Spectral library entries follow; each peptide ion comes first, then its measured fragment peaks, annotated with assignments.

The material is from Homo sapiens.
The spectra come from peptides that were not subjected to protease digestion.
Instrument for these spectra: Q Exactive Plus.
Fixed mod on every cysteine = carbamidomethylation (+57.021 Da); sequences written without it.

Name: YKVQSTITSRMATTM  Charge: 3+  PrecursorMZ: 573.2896
- 129.10	54
- 132.10	36
- 150.06	57 y1
- 215.14	31
- 251.11	67 y2
- 292.16	39 b2
- 330.20	31
- 419.14	37
- 473.27	34
- 483.19	33
- 491.17	44
- 501.16	48
- 519.19	49
- 519.29	33 b4
- 527.28	47
- 567.34	36
- 587.31	31
- 630.31	36
- 648.32	35
- 671.35	36
- 686.38	57
- 707.37	62 b6
- 785.46	42
- 793.45	47
- 875.54	39
- 898.40	53 y8
- 898.43	39
- 1011.50	35 y9
- 1248.70	37
- 1295.76	34
- 1366.70	76 b12
- 1387.82	100
- 1449.76	73 b13-18
- 1467.76	83 b13
- 1482.76	31
- 1550.77	53 b14-18
- 1568.78	56
- 1568.82	78 b14
- 1586.93	49
- 1681.84	77
How sure: very strong